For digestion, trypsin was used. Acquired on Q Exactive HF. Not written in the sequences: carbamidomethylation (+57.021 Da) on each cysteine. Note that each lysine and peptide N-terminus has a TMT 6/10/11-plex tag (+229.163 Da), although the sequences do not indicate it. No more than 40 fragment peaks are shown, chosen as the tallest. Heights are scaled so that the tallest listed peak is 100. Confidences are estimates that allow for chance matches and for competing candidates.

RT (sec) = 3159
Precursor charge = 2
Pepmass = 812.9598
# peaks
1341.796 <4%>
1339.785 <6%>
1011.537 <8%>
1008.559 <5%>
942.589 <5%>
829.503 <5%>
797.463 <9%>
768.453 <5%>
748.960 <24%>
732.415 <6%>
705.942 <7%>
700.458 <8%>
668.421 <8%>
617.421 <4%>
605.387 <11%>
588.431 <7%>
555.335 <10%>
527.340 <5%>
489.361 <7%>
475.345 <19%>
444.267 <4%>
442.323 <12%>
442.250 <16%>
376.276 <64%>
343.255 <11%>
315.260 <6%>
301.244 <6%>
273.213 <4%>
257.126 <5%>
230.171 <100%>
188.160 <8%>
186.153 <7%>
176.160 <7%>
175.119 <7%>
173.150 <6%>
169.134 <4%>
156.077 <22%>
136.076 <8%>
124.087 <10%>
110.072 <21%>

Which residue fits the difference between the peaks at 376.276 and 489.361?
Difference 113.085, in line with leucine or isoleucine (L/I) (residue mass 113.084).

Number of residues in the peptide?
Its length is 9 residues.

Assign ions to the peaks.
- 376.28: y1+ +K
- 489.36: y2+ +L
- 617.42: y3+ +Q
- 732.42: b4+
- 700.46: y4-CH4SO+
- 829.50: y5-CH4SO+
- 442.25: b2-CH4SO+
- 555.34: b3-CH4SO+
- 668.42: b4-CH4SO+
- 797.46: b5-CH4SO+
- 230.17: tag ion

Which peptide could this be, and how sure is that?
M(+15.99)EILEM(+15.99)QLK
ID confidence: firm

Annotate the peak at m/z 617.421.
The peak at m/z 617.421 is the ion y3+, which here means the last 3 residues (QLK), charge 1+.

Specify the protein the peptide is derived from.
Tropomyosin alpha-4 chain (Tpm4, Q6IRU2), residues 105 to 113.

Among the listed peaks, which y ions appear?
y1, y2 and y3.